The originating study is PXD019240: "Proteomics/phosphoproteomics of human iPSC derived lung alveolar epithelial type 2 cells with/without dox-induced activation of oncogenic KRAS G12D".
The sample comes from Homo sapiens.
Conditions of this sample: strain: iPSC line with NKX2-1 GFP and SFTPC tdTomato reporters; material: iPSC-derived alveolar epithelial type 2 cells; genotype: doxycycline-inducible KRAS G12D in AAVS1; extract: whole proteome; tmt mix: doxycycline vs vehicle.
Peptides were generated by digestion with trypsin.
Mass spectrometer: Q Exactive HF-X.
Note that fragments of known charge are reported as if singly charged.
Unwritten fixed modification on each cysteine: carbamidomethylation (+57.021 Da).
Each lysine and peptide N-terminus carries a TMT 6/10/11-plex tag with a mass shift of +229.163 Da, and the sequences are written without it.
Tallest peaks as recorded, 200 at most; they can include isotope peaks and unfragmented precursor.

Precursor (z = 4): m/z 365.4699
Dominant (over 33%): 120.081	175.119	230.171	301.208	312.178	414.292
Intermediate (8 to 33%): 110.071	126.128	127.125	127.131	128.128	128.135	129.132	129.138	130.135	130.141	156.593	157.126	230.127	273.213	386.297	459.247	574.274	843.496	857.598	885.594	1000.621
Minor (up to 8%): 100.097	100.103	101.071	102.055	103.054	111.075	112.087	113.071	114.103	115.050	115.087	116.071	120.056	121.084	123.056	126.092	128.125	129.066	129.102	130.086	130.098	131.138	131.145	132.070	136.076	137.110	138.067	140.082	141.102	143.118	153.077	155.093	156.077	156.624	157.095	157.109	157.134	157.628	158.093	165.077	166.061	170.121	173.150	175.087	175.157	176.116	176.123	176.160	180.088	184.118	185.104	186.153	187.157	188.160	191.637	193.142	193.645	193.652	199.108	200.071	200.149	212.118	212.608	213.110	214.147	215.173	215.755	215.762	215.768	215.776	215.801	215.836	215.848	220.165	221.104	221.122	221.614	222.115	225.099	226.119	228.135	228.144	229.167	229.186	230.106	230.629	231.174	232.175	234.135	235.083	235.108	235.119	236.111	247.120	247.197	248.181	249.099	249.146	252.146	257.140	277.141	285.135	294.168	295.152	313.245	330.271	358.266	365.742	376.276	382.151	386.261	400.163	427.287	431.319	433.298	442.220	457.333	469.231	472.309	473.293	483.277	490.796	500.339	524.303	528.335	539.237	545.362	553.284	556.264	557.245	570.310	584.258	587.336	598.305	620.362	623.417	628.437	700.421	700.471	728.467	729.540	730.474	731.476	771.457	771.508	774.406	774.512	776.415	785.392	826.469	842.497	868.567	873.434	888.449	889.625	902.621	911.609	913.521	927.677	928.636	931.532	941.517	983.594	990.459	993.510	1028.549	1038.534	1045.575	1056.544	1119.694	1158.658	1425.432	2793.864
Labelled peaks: immonium H (110.071), immonium H iso1 (111.075), immonium R-NH3 (112.087), immonium F (120.081), immonium F iso1 (121.084), tag reporter (126.128), tag reporter (127.125), tag reporter (127.131), tag reporter (128.125), tag reporter (128.128), tag reporter (128.135), tag reporter (129.132), tag reporter (129.138), tag reporter (130.135), tag reporter (130.141), tag reporter (131.138), tag reporter (131.145), y2²⁺ (156.593), y2²⁺ iso1 (157.095), y1-H2O (157.109), y1-NH3 (158.093), y1 (175.119), y1 iso1 (176.123), y3-NH3²⁺ (221.614), y3-NH3²⁺ iso1 (222.115), int LN (228.135), y3²⁺ (230.127), intact tag (230.171), y3²⁺ iso1 (230.629), intact tag iso1 (231.174), intact tag iso2 (232.175), int FH-CO (257.140), a1 (273.213), int FH (285.135), y2-H2O (294.168), y2-NH3 (295.152), b1 (301.208), y2 (312.178), a2 (386.297), int DFH (400.163), b2 (414.292), y3-NH3 (442.220), y3 (459.247), int NK (472.309), int KD (473.293), a3 (500.339), b3 (528.335), y4-H2O (556.264), y4-NH3 (557.245), y4 (574.274), int NKD (587.336), int KDF (620.362), int LNKD (700.421), a4 (857.598), b4-NH3 (868.567), b4 (885.594), y5-H2O (913.521), y5 (931.532), b5-NH3 (983.594), b5 (1000.621), y6-NH3 (1028.549), y6 (1045.575), y7 (1158.658)
Sequences that fit: {"ALNKDFHR": "almost certain"}
Molecular formula: C60[13C]8H109N17[15N]2O16
Precursor mass error: -0.3 ppm
Bonds covered: 7 of 7
Protein match: Transmembrane 7 superfamily member 3 (TM7SF3, Q9NS93)